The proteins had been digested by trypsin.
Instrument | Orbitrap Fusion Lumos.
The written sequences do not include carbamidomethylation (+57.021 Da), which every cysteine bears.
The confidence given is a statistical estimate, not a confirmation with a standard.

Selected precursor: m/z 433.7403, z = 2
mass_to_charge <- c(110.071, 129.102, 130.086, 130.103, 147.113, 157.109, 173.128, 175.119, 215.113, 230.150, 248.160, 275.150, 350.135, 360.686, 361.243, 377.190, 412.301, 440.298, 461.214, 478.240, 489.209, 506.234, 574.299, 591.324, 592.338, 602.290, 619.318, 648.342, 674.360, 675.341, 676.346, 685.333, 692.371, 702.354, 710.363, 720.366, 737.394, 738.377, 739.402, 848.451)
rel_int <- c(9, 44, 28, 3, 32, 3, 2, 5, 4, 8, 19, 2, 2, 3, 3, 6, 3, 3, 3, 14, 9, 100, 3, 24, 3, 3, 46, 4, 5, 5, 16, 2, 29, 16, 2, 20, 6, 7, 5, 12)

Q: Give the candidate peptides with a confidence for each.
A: RYGELTK
Posterior probability: 98%

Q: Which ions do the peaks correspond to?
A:
y1	147.113
y2	248.160
y3	361.243
b3	377.190
b4	506.234
b5	619.318
b6	720.366
b6^2	360.686
y1-18	129.102
y1-17	130.086
y2-18	230.150
b4-17	489.209
b5-17	602.290
b6-18	702.354
a4	478.240
a5	591.324
a6	692.371
internal-YGE	350.135

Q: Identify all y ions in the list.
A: y1, y2 and y3.